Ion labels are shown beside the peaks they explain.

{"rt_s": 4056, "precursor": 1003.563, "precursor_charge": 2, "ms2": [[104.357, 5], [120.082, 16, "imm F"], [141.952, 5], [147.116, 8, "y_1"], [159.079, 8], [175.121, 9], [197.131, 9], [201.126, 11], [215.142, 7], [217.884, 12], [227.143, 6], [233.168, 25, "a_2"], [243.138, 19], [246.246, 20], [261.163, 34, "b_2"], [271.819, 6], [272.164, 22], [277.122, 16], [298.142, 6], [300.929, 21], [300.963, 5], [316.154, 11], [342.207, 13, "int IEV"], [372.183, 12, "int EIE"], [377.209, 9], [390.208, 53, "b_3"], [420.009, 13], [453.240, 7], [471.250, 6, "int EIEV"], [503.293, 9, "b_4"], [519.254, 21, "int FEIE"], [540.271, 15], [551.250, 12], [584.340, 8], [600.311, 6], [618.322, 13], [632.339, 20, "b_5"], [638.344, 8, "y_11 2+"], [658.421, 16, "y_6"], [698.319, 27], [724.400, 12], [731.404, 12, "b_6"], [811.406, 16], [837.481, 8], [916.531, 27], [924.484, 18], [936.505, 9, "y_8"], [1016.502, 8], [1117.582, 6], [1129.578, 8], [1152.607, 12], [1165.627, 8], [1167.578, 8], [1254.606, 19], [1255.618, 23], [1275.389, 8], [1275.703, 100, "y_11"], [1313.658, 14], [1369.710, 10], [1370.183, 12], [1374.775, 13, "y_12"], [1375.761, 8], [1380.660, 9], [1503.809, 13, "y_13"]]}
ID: LFEIEVPEIYDGLVEIK
Assignment confidence: 90%
Theoretical neutral mass: 2005.0660 Da | Explained intensity: 42% | Backbone bonds with an ion: 8 of 16 | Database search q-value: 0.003 | Protein match: Transcription termination/antitermination protein NusA (nusA, A0A1D2LU93) | Position in protein: 207-223

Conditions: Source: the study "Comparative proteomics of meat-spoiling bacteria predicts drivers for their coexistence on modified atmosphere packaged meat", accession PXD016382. Sample details: material: bacterial cells; medium: meat simulation medium; time: exponential growth phase. Digestion was done with trypsin. Note that the data were acquired on Q Exactive HF-X with HCD fragmentation.